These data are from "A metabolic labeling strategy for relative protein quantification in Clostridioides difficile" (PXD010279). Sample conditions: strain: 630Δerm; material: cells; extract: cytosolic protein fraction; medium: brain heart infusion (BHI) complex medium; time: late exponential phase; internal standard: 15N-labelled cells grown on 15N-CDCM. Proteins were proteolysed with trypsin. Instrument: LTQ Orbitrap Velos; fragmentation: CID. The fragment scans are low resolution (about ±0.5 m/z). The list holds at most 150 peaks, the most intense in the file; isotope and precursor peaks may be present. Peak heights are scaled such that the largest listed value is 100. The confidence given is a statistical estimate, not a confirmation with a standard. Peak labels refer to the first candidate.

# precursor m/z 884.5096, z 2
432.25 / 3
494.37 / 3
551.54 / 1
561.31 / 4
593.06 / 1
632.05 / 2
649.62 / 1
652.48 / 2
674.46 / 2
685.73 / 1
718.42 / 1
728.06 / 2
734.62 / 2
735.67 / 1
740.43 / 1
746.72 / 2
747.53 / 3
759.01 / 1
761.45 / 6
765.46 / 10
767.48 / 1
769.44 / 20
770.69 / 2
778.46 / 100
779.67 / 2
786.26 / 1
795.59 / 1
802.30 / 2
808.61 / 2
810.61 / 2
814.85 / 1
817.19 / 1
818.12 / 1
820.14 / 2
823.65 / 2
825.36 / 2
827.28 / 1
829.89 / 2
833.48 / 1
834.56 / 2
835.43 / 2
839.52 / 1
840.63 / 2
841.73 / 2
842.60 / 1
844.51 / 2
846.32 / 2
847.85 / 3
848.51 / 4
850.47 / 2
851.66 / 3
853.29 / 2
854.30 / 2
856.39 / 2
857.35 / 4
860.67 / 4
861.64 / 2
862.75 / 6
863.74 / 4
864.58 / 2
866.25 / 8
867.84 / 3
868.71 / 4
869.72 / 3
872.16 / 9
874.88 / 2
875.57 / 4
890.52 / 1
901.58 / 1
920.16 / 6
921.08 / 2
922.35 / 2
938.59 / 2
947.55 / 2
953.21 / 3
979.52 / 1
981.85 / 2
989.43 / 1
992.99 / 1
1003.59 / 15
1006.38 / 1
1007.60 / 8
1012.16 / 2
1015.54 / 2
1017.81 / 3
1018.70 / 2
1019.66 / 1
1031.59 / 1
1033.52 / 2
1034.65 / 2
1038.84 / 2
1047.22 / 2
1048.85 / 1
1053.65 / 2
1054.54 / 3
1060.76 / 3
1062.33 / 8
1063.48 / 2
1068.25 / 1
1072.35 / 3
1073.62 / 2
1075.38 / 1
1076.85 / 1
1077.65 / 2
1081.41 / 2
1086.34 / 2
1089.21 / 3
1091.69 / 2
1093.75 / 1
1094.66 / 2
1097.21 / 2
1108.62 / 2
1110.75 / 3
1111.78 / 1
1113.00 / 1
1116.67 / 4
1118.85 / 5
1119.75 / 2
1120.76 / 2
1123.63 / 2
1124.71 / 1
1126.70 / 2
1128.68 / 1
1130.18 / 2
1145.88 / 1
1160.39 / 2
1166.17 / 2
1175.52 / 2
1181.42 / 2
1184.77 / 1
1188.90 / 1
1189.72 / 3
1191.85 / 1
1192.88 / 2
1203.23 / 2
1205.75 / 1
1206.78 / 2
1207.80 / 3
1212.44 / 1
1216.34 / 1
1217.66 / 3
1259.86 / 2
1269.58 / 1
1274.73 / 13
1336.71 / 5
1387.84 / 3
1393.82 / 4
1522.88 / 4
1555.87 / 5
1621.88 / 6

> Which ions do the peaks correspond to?
432.25 (y4); 561.31 (y5); 761.45 (y7); 1003.59 (y9); 1116.67 (y10); 1217.66 (y11); 1274.73 (y12); 1387.84 (y13); 1555.87 (y15); 778.46 (y15++); 494.37 (b5); 765.46 (b8); 1007.60 (b10); 1094.66 (b11); 1207.80 (b12); 1336.71 (b13); 1393.82 (b14); 1522.88 (b15); 1621.88 (b16); 769.44 (y15-H2O++); 747.53 (b8-H2O); 860.67 (b9-H2O); 1189.72 (b12-H2O); 875.57 (p-H2O++); 861.64 (b9-H2O 13C)

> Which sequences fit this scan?
VIPAIGTLIESLEGEVK
Certainty: near certain

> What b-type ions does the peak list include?
b5, b8, b10, b11, b12, b13, b14, b15 and b16.

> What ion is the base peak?
The signal at m/z 778.46 is annotated y15++: the last 15 residues (PAIGTLIESLEGEVK), charge 2+.

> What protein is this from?
Chaperonin GroEL (groEL, Q18CT5), residues 420 to 436.

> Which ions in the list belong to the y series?
y4, y5, y7, y9, y10, y11, y12, y13 and y15.